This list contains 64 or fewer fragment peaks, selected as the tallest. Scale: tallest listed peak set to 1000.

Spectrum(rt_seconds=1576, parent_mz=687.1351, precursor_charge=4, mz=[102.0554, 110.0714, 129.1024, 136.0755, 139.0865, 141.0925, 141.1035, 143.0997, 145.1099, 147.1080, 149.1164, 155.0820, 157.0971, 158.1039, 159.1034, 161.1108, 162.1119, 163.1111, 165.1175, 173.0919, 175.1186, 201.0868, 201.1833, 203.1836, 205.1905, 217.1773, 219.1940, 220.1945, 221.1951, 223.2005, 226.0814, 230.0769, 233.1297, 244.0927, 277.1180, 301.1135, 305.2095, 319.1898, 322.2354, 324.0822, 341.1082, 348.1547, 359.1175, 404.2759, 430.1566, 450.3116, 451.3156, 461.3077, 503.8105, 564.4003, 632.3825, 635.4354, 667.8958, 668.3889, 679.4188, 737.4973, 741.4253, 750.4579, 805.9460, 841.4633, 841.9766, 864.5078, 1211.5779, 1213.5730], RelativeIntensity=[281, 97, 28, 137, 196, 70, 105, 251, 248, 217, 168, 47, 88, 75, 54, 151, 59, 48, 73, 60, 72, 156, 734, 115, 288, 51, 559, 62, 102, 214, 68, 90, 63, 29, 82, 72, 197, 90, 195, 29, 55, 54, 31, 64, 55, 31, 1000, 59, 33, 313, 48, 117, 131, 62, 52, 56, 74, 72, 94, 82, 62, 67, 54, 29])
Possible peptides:
- (+304.21)-K(+304.21)GPDGLSAFEAAENDAIK(+304.21) (near certain)
Elemental formula: C100[13C]21H197N30[15N]3O38 | Calculated mass: 2744.5113 Da | Precursor mass error: +0.0 ppm | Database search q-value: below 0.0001 | Source protein: Myotrophin (A0A3Q1EQK5) | Location: 97-114 | Observed mass: 2744.511 Da | Order taken from the database: G2-D4, G5-S7, A12-E13
Fragment annotation: imm. E = 102.0554; internal-NDA = 301.1135; cleaved tag = 305.2095; internal-END-H2O = 341.1082; internal-AFE = 348.1547; internal-END = 359.1175; internal-AEND = 430.1566; y1 = 451.3156; b4++ = 503.8105; y2 = 564.4003; b7++ = 632.3825; y3 = 635.4354; b8++ = 667.8958; b1 = 737.4973; b9++ = 741.4253; y4 = 750.4579; b10++ = 805.9460; b11++ = 841.4633; y5 = 864.5078

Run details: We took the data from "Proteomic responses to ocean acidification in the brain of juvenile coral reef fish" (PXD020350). Derived from Acanthochromis polyacanthus. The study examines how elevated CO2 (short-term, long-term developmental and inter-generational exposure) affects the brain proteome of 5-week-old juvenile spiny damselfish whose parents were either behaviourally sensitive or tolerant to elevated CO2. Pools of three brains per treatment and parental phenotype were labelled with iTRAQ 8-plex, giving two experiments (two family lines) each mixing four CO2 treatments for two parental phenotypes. Sample conditions: material: whole brain; time: juvenile, 5 weeks old; extract: protein, tryptic peptides, SCX fractionated; mixed channels: control and elevated CO2 (short-term, long-term, inter-generational) for sensitive and tolerant parental phenotypes. enzyme=trypsin. Acquired on Q Exactive HF.